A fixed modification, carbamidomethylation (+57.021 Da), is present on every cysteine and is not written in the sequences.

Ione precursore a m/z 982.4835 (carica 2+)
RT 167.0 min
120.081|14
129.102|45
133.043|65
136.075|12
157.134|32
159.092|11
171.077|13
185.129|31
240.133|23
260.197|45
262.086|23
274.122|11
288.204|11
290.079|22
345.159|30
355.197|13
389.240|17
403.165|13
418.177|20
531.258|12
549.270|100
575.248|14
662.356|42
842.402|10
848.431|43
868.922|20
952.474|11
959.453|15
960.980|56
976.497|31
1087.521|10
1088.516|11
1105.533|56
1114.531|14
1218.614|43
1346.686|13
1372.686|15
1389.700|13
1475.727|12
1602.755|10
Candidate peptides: {"ALCTEK[+43.0058]LEQWLCEKL": "99%"}
Chemical formula: C85H138N22O27S2 | Backbone bonds with an ion: 11 of 14 | Protein match: Alpha-lactalbumin (LALBA, P00709) | Observed mass: 1962.952 Da
Identified fragments: 133.043 Imm-C(cam); 157.134 a2; 159.092 Imm-W; 185.129 b2; 260.197 y2; 262.086 int(CT); 274.122 int(LC); 290.079 int(CE); 345.159 b3; 389.240 y3; 403.165 int(LCE); 418.177 int(CEK); 531.258 y4-H2O; 549.270 y4; 575.248 b5; 662.356 y5; 842.402 b7-NH3; 848.431 y6; 976.497 y7; 1087.521 y8-H2O; 1088.516 y8-NH3; 1105.533 y8; 1218.614 y9; 1372.686 y10-NH3

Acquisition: Organism(s): Homo sapiens. Conditions of this sample: material: UPS1 protein standard spike-in; dose: 600 fmol UPS1; method: Q Exactive shotgun LC-MS/MS. Fragmentation method: HCD.